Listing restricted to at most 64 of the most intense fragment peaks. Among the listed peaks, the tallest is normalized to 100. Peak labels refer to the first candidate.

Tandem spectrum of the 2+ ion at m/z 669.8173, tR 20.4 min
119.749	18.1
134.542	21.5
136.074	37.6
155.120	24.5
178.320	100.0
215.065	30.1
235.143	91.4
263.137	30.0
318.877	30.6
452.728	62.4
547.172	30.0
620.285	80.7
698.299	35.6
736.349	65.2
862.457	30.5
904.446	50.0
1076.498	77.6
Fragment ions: 736.349 y8, 904.446 y10 +PA, 452.728 y10 2+, 1076.498 y12 +DG, 620.285 y13 2+ +Y, 263.137 b2 +VY, 235.143 a2, 136.074 immonium Y
Ranking:
- VYDGPAGSAASTSR (confidence 90%)
Mods: none; Molecular formula: C55H87N17O22; Monoisotopic mass: 1337.6212 Da; Precursor mass error: -0.8 ppm; Matched intensity: 61%; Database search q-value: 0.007; Taxon: Rhodotorula toruloides; Precursor neutral mass: 1337.620 Da

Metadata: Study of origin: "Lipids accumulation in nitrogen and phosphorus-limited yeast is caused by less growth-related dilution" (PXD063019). Species in the dataset: Yarrowia lipolytica and Rhodotorula toruloides. Conditions of this sample: strain: IFO0880; material: cells; method: label-free data-dependent acquisition, Orbitrap Fusion Lumos. Protein cleavage by trypsin. The fragments were produced by HCD.